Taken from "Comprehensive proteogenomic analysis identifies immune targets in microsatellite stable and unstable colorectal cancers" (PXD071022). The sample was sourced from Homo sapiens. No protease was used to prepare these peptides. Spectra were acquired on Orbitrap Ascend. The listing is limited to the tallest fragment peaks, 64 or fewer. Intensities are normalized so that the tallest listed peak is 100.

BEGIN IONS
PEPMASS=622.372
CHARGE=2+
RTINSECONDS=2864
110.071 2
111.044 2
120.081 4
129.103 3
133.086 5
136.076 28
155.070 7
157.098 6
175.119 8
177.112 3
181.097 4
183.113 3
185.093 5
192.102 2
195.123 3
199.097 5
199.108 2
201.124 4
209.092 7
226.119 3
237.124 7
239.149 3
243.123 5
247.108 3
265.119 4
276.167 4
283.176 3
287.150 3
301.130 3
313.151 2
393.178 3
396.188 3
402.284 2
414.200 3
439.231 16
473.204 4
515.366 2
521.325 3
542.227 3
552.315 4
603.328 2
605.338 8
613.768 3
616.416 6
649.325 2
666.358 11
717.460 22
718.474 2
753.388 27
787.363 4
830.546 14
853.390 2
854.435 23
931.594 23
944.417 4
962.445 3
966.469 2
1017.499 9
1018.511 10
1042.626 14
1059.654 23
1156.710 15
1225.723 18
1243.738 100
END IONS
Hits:
- SPQTLTTIVKR	0.99
Modified residues: none; Formula: C54H98N16O17; Theoretical neutral mass: 1242.7296 Da; Share of listed intensity explained: 47%; Cleavages seen: 9 of 10; From protein: Grancalcin (GCA, P28676); Location: 156-166; Observed mass: 1242.729 Da; Order not fixed by the main ion series: V9-K10
Fragment ions: {"a2+": 157.10, "y1+": 175.12, "b2+": 185.09, "b3+": 313.15, "b4-H2O+": 396.19, "y3+": 402.28, "b4+": 414.20, "y4+": 515.37, "y9-H2O++": 521.33, "y5+": 616.42, "y6+": 717.46, "y7+": 830.55, "y8+": 931.59, "y9-NH3+": 1042.63, "y9+": 1059.65, "y10+": 1156.71, "precursor+": 1243.74}
Probable co-eluting peptide: EPYTSNIYTR [z=2] - y2+ 276.17, y3+ 439.23, y4+ 552.32, y5+ 666.36, y6+ 753.39, y7+ 854.44, y8+ 1017.50